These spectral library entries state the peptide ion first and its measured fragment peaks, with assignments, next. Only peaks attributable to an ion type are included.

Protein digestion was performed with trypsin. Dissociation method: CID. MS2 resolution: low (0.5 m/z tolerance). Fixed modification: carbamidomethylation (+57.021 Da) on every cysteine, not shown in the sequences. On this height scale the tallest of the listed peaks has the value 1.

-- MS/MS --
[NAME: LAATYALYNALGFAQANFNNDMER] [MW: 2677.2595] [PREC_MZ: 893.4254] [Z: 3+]
	728.69 0.26 <y12^2>
	757.26 0.49 <y13^2>
	778.14 0.71 <y6>
	779.14 0.21 <y6 M+1>
	820.77 0.79 <b16^2>
	849.44 0.39 <y15^2>
	867.33 0.53 <b8>
	868.35 0.33 <b8 M+1>
	925.30 0.52 <y7>
	987.96 1.00 <y17^2>
	1039.33 0.44 <y8>
	1040.37 0.27 <y8 M+1>
	1044.61 0.38 <y18^2>
	1080.07 0.29 <y19^2>
	1110.22 0.35 <y9>
	1111.28 0.24 <y9 M+1>
Certainty: very strong, 99%